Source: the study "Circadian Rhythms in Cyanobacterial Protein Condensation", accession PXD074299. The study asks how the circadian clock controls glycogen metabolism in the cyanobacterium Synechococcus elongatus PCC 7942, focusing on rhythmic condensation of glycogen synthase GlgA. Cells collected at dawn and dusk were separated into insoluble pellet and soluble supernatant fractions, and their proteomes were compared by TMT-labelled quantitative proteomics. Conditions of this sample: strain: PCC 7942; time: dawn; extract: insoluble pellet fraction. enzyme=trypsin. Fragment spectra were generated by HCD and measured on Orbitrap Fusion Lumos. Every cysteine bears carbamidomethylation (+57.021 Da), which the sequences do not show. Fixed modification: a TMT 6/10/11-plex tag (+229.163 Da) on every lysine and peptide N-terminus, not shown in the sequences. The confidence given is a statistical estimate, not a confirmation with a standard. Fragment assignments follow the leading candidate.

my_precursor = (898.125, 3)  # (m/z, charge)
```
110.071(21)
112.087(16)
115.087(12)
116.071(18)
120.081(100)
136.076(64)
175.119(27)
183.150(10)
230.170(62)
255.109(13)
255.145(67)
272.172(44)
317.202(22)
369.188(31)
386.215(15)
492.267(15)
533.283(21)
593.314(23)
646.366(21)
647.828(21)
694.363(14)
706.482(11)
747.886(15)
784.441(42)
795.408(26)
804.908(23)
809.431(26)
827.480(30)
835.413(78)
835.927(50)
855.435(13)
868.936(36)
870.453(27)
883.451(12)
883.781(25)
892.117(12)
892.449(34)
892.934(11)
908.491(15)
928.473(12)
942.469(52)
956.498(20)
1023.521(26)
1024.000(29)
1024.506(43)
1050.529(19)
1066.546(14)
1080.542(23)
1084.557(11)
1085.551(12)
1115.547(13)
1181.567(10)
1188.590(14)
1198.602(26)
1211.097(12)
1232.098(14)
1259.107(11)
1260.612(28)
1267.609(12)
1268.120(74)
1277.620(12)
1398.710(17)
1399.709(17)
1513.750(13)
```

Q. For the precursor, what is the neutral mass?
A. The value is 2691.353 Da, the product of (m/z − 1.00728) and 3.

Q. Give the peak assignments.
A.
ion	m/z
y_1+	175.119
y_2+	272.172
y_3+	386.215
y_4+	533.283
y_5+	646.366
y_6+	809.431
y_7+	956.498
y_8+	1084.557
y_9+	1198.602
y_11+	1398.710
y_12+	1513.750
y_14++	892.934
y_17++	1050.529
y_19++	1188.590
b_1+	317.202
b_3+	593.314
b_4+	694.363
b_5+	795.408
b_6+	908.491
b_7+	1023.521
b_9++	647.828
b_11++	747.886
b_12++	804.908
b_13++	868.936
b_14++	942.469
b_15++	1024.000
b_16++	1080.542
b_18++	1211.097
y_2-NH3+	255.145
y_3-NH3+	369.188
y_9-NH3+	1181.567
b_9-NH3+	1277.620
parent-H2O+++	892.117
parent-NH3+++	892.449
imm R-NH3	112.087
imm F	120.081
imm Y	136.076
tag ion	230.170
b_15++ isotope	1024.506
y_8+ isotope	1085.551
y_11+ isotope	1399.709

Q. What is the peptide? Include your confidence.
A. SFETTIDRDSINQFYLFNPR, probability 0.99